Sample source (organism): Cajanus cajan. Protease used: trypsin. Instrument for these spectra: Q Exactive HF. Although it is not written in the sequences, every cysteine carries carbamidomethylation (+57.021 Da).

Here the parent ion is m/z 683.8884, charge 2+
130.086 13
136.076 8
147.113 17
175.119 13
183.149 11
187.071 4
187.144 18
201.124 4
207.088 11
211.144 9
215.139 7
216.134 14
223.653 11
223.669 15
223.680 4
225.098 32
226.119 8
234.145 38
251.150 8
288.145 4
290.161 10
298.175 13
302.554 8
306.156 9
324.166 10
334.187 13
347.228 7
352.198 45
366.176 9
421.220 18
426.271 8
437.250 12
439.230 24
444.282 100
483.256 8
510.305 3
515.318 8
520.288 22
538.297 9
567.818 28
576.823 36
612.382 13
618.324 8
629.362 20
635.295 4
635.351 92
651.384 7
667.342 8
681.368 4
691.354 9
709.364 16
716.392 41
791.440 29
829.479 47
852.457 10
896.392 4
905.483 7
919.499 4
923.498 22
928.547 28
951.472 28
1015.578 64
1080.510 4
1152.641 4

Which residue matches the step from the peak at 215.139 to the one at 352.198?
Spacing 137.059 -> histidine (H), residue mass 137.059.

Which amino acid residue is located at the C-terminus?
Lysine, i.e. K.

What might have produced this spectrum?
TLHSVLSGGAPLSK 0.99

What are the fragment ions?
147.113 [y1] | 234.145 [y2] | 347.228 [y3] | 444.282 [y4] | 515.318 [y5] | 629.362 [y7] | 716.392 [y8] | 829.479 [y9] | 928.547 [y10] | 1015.578 [y11] | 1152.641 [y12] | 576.823 [y12^2] | 215.139 [b2] | 352.198 [b3] | 439.230 [b4] | 538.297 [b5] | 651.384 [b6] | 852.457 [b9] | 923.498 [b10] | 130.086 [y1-NH3] | 216.134 [y2-H2O] | 426.271 [y4-H2O] | 567.818 [y12-H2O^2] | 334.187 [b3-H2O] | 421.220 [b4-H2O] | 520.288 [b5-H2O] | 905.483 [b10-H2O] | 187.144 [a2] | 510.305 [a5] | 183.149 [int(PL-CO)] | 201.124 [int(LS)] | 207.088 [int(HS-H2O)] | 211.144 [int(PL)] | 225.098 [int(HS)] | 226.119 [int(GAP)] | 251.150 [int(LH)] | 298.175 [int(PLS)] | 306.156 [int(HSV-H2O)] | 324.166 [int(HSV)] | 437.250 [int(LHSV)]
Likely also present: DGGGECGVPYSLR (2+, m/z 683.81): 175.119 [y1] | 635.351 [y5] | 791.440 [y7] | 951.472 [y8] | 1080.510 [y9]